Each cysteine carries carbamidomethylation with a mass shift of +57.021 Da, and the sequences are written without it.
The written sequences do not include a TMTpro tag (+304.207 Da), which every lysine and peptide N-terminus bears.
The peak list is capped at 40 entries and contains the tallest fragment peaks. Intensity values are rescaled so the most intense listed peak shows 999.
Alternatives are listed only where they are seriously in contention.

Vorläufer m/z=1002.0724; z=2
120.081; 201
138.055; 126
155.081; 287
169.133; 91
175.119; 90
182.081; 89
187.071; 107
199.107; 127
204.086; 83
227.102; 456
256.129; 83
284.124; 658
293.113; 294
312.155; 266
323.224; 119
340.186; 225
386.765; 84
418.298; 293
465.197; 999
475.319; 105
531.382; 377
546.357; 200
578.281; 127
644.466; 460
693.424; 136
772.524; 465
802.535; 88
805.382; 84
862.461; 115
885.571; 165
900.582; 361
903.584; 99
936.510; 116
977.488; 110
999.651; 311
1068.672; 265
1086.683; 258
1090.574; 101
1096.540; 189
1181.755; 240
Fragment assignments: 182.081: y1 +Y; 465.197: y4 +PGE; 578.281: y5 +L; 418.298: b1 +L; 531.382: b2 +L; 644.466: b3 +L; 772.524: b4 +Q; 900.582: b5 +Q; 999.651: b6 +V; 1086.683: b7 +S; 293.113: y2-H2O; 1068.672: b7-H2O; 1181.755: b8-H2O; 155.081: internal PG; 187.071: internal GE; 199.107: internal PE-CO; 227.102: internal PE; 284.124: internal PGE; 340.186: internal LPE
Putative IDs:
  LLLQQVSLPELPGEY | near certain, 99%
PTMs: only the fixed ones
Calculated mass: 2002.1311 Da
Precursor mass error: -0.4 ppm
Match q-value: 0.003
Termini: one end was not made by the enzyme
Stretches of unproven order: L8-E10, P12-E14

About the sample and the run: The biological source of the sample is Homo sapiens. Proteolysis: trypsin. Mass spectrometer: Orbitrap Exploris 480. Fragmentation method: HCD.